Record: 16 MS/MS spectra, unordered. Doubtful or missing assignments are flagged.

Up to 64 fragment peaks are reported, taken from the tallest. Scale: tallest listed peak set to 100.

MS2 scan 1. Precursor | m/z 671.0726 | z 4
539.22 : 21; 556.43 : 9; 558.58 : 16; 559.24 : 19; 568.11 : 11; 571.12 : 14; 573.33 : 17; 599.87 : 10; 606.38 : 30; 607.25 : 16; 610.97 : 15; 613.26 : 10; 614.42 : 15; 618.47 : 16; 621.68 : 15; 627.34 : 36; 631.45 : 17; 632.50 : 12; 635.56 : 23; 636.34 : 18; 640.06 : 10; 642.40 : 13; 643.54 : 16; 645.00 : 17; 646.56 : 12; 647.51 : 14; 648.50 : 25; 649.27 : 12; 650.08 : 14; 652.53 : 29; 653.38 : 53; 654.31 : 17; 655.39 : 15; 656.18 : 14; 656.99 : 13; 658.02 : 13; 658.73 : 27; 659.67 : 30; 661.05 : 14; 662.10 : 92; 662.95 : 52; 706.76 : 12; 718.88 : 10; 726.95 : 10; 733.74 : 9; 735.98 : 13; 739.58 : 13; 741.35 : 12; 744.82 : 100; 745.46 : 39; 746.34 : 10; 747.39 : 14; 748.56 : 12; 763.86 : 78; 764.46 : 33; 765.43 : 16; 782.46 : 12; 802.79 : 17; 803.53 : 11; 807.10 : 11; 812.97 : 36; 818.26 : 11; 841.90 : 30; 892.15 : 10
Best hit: TGSFGPPAPGHAPAPQPAGNMAMPHASK - likely
Assignments:
- 718.88: y14²⁺
- 735.98: b16²⁺
- 741.35: y7
- 744.82: y23³⁺
- 763.86: y24³⁺
- 812.97: y25³⁺
- 841.90: y26³⁺

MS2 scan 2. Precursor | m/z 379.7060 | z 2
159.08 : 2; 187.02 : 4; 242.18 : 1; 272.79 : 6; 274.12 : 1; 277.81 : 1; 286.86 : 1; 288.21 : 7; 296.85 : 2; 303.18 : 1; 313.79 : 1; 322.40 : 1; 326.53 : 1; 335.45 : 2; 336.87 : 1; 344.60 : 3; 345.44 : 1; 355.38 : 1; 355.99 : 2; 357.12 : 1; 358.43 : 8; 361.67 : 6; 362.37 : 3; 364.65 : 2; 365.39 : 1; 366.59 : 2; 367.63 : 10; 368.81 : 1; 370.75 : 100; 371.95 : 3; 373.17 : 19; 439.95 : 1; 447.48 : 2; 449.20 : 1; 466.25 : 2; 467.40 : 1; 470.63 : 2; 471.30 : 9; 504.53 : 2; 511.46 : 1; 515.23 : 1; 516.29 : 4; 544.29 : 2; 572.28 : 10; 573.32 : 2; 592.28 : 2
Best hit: DATPINK - long shot; else GETINPK - long shot
More than one peptide fits the precursor and some of the fragments.
Assignments for the first candidate:
- 159.08: a2
- 187.02: b2
- 288.21: b3
- 370.75: prec-H2O²⁺
- 471.30: y4
- 572.28: y5
- 573.32: y5 isotope

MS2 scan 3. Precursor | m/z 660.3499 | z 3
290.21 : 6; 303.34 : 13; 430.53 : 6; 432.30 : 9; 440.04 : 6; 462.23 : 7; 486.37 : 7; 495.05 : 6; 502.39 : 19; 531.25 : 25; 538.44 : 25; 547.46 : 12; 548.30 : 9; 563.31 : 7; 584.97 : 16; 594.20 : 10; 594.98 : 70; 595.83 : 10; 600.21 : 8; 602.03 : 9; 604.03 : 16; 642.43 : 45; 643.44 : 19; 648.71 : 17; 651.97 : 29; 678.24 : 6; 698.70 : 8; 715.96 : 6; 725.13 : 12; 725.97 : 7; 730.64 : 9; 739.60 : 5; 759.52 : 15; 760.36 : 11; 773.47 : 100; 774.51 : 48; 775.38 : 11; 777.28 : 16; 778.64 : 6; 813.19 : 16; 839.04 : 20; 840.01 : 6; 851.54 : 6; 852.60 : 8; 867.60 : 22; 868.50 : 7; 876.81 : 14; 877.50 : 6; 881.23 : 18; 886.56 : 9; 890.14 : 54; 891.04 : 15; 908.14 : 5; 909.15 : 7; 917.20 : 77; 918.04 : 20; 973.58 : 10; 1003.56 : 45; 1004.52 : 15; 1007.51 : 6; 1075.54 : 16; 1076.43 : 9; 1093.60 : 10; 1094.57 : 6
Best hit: no confident match

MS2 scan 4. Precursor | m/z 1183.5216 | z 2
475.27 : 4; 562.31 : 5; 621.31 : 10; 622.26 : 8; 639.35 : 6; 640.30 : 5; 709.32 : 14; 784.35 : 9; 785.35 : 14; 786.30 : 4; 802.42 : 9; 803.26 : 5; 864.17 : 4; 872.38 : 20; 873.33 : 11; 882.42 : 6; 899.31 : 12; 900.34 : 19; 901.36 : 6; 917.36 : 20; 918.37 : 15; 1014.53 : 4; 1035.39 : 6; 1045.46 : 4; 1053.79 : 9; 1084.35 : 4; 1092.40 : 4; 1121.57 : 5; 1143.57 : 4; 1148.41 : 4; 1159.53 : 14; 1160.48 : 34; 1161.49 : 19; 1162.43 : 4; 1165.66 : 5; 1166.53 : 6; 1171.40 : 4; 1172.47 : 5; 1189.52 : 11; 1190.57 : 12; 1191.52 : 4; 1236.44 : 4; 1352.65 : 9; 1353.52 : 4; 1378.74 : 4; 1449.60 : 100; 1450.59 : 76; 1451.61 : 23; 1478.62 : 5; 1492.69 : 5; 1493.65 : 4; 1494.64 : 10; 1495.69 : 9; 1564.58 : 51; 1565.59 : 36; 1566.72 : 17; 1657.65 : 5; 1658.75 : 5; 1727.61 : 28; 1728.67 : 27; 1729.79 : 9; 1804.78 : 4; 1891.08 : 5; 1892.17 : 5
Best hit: unknown

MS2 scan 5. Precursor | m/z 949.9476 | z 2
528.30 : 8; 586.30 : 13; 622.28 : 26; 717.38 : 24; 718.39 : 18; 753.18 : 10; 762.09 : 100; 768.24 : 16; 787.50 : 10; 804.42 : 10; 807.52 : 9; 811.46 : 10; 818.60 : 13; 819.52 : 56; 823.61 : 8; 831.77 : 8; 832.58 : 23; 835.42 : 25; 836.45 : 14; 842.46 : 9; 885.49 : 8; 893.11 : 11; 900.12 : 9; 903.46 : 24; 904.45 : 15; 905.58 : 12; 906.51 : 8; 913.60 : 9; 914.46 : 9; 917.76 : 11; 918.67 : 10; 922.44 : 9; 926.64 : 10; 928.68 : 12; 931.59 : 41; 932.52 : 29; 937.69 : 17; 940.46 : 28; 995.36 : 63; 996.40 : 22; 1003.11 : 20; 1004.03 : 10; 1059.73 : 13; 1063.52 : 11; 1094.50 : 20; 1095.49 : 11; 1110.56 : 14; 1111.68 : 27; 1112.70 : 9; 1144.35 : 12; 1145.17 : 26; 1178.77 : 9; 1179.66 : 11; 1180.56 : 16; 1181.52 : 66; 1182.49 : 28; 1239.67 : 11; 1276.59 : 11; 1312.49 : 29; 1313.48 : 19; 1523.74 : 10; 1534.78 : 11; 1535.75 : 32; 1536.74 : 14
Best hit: no confident match

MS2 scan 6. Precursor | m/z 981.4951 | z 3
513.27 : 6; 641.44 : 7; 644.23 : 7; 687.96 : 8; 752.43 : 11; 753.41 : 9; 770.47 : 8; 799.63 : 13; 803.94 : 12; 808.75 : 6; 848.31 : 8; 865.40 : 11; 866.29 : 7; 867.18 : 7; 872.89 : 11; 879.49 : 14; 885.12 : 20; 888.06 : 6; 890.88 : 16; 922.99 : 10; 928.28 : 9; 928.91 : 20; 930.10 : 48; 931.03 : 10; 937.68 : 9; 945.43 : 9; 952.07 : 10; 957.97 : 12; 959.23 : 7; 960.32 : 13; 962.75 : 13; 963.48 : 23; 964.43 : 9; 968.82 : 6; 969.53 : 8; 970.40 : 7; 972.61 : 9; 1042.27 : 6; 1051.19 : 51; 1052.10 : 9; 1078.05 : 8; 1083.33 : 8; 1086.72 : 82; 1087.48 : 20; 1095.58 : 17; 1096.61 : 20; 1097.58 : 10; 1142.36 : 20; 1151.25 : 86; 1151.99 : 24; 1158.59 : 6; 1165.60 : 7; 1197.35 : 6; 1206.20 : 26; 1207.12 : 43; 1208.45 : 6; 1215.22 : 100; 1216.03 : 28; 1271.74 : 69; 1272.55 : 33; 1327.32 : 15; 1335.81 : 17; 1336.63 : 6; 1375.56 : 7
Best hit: unknown

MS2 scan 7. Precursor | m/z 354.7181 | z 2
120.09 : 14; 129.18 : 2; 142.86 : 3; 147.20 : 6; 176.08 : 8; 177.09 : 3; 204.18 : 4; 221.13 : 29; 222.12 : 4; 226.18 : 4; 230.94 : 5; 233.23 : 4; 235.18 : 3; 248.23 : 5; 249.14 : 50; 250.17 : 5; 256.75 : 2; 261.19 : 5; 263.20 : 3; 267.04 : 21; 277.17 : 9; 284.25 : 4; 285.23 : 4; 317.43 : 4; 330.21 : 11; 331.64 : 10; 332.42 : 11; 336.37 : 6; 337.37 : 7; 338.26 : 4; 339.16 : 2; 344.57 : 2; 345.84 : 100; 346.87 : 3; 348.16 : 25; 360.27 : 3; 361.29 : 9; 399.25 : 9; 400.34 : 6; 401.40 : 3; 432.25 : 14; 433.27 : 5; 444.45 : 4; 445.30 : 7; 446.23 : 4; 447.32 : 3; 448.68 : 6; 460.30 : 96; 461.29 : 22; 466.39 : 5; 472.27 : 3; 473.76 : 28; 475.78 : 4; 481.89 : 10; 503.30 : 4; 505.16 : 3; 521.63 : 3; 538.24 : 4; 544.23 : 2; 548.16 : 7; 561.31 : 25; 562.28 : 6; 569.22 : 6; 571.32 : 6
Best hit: no reliable match

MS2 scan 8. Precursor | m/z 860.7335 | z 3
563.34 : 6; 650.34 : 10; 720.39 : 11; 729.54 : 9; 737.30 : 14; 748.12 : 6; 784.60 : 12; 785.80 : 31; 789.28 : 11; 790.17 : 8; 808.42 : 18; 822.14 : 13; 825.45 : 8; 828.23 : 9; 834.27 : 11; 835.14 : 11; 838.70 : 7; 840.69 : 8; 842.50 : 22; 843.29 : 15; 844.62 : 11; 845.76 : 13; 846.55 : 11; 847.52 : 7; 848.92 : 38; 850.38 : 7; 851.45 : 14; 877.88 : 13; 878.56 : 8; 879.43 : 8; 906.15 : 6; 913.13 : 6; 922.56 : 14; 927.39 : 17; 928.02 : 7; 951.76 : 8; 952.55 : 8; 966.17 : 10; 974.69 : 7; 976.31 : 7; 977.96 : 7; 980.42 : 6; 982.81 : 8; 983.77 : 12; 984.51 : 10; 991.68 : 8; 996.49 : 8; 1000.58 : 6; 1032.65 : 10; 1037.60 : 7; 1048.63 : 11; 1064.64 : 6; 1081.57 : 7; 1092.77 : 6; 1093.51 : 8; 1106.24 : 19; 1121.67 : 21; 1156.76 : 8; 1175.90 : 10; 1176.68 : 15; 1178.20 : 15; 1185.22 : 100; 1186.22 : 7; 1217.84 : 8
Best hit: unknown

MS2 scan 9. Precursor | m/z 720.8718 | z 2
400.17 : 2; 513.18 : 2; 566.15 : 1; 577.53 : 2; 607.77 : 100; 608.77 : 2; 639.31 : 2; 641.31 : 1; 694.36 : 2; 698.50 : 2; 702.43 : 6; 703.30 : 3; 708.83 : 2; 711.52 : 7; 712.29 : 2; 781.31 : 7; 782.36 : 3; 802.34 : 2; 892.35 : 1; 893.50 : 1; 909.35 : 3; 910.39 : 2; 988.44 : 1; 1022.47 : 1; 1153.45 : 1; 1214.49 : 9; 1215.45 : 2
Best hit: none found

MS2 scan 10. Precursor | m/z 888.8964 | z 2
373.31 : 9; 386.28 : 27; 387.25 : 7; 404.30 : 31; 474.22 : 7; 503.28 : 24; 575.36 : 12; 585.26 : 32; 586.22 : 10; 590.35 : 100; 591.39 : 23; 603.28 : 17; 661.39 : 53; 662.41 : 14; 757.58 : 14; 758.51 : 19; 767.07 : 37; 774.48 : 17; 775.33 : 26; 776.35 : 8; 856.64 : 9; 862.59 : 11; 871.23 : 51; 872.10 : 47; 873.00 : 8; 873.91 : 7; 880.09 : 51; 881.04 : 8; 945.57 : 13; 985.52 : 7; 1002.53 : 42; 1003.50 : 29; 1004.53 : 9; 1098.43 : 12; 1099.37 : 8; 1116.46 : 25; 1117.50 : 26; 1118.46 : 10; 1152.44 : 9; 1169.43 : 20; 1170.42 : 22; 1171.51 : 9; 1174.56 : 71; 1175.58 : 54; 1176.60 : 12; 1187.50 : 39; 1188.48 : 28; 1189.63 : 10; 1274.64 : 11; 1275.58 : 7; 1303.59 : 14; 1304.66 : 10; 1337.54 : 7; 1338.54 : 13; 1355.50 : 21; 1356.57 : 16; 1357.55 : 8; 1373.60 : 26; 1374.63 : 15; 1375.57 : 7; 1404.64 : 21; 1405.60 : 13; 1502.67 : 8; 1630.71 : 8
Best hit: no reliable match

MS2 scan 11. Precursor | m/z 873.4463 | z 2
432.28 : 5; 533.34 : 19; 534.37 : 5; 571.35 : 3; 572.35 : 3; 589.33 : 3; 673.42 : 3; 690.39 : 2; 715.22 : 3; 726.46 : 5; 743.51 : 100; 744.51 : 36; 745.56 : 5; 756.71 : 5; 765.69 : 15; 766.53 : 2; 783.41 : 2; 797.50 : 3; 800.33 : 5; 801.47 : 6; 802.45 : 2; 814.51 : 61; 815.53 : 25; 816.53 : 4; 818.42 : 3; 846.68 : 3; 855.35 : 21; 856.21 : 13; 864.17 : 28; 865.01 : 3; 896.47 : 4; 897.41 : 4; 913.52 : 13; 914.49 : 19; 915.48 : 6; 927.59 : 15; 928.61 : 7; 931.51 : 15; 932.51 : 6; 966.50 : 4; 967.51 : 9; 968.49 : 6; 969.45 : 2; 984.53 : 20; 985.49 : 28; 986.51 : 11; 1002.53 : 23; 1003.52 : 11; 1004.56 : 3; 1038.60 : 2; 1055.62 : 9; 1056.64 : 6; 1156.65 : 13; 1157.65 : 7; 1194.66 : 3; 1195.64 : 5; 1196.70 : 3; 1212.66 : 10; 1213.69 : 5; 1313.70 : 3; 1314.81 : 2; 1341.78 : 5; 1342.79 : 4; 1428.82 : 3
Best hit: TNTSGQTQIAPITGNNK isolated at M+1 - very likely
Assignments:
- 432.28: y4
- 533.34: y5
- 534.37: y5 isotope
- 571.35: b6-H2O
- 572.35: b6-NH3
- 589.33: b6
- 673.42: b7-NH3
- 690.39: b7
- 726.46: y7-NH3
- 743.51: y7
- 744.51: y7 isotope
- 765.69: y15²⁺
- 797.50: y8-NH3
- 800.33: b8-H2O
- 801.47: b8-NH3
- 802.45: b8-NH3 isotope
- 814.51: y8
- 815.53: y8 isotope
- 818.42: b8
- 864.17: prec-H2O²⁺
- 913.52: b9-H2O
- 914.49: b9-NH3
- 915.48: b9-NH3 isotope
- 927.59: y9
- 928.61: y9 isotope
- 931.51: b9
- 932.51: b9 isotope
- 984.53: b10-H2O
- 985.49: b10-NH3
- 986.51: b10-NH3 isotope
- 1002.53: b10
- 1003.52: b10 isotope
- 1038.60: y10-NH3
- 1055.62: y10
- 1056.64: y10 isotope
- 1156.65: y11
- 1157.65: y11 isotope
- 1194.66: b12-H2O
- 1195.64: b12-NH3
- 1196.70: b12-NH3 isotope
- 1212.66: b12
- 1213.69: b12 isotope
- 1313.70: b13
- 1314.81: b13 isotope
- 1341.78: y13
- 1428.82: y14

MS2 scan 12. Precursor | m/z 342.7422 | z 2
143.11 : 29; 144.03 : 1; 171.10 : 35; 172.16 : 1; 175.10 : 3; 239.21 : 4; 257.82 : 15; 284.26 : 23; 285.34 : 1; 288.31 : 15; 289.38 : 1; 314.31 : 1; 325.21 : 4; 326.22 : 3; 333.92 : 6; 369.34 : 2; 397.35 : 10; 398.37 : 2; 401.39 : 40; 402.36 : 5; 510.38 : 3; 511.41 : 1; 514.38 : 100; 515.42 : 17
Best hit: no reliable match

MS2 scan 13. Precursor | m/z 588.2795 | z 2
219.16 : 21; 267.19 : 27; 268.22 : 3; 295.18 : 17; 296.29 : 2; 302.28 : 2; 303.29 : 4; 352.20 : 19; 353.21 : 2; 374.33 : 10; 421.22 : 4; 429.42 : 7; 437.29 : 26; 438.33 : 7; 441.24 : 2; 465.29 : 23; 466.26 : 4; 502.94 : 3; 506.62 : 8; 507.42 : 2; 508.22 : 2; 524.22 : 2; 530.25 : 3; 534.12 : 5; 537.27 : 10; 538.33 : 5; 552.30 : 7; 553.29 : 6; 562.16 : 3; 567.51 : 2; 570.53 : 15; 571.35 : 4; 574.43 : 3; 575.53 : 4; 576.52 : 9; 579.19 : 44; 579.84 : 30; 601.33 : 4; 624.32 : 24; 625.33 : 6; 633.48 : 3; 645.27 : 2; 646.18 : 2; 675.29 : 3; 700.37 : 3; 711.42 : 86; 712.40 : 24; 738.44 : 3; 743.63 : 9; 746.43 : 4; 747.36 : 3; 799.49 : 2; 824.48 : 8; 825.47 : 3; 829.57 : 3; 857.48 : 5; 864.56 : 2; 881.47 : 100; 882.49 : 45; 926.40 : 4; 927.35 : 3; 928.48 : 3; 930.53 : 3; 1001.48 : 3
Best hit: no confident match

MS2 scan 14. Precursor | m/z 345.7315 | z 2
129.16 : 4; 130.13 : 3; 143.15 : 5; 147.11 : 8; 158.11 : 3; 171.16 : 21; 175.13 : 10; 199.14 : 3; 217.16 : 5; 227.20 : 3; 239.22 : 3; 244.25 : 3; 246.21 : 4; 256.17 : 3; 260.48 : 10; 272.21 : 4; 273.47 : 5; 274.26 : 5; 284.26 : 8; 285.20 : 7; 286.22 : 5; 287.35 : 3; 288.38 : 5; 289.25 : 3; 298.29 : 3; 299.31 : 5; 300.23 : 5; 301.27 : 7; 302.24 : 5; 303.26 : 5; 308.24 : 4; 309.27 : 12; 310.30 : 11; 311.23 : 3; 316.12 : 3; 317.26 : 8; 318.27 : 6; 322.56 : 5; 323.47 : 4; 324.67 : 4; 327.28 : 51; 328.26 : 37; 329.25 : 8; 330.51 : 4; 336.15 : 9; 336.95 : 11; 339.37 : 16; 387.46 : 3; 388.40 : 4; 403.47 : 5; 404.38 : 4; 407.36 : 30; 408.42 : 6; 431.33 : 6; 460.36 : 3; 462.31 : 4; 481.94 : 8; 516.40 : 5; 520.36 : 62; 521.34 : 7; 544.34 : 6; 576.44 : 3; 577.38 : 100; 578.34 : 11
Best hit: unassigned

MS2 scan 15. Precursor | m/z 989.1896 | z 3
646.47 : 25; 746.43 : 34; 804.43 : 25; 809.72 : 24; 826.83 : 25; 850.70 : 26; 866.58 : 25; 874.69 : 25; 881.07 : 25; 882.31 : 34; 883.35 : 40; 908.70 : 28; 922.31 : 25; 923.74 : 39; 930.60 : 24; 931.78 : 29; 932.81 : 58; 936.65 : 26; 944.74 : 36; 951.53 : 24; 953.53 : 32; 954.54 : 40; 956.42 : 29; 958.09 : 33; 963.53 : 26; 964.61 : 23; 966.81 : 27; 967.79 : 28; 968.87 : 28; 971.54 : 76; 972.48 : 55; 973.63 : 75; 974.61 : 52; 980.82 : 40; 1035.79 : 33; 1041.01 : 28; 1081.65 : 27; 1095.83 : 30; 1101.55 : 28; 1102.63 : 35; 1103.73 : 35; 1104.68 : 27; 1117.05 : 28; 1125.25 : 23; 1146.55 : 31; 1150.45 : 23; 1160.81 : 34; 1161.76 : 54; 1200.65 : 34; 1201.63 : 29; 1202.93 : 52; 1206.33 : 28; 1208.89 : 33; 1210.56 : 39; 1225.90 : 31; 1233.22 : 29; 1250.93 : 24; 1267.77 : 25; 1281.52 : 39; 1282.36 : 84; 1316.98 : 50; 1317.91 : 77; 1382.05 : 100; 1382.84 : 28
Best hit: no reliable match

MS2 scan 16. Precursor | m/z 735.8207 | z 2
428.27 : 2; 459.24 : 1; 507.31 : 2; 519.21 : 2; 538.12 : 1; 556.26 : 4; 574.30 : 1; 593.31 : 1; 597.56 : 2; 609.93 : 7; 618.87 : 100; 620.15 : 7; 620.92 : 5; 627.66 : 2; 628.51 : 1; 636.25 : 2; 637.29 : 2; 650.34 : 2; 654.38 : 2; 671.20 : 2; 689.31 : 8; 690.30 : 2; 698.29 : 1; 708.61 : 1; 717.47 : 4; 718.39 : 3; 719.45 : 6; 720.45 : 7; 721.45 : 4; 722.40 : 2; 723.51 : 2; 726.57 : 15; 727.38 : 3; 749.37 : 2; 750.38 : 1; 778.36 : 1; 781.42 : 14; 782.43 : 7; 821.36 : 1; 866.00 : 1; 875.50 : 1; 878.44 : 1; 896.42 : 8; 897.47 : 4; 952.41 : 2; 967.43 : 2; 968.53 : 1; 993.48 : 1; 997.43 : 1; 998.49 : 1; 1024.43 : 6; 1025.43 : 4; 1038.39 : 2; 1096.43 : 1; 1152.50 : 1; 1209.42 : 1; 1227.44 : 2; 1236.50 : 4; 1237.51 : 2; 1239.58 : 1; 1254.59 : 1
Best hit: no confident match

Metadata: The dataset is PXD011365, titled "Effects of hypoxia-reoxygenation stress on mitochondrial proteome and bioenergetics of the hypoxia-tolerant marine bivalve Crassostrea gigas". The origin of the sample is Magallana gigas. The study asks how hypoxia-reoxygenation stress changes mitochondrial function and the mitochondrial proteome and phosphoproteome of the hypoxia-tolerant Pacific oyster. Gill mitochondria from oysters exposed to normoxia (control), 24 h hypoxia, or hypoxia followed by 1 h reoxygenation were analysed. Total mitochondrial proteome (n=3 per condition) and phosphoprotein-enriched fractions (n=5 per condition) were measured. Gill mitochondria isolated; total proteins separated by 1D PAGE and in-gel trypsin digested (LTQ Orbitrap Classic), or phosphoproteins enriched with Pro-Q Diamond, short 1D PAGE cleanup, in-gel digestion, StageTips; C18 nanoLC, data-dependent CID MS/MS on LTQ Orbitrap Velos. Peptides were generated by digestion with trypsin. Fragment m/z values are accurate only to about 0.5.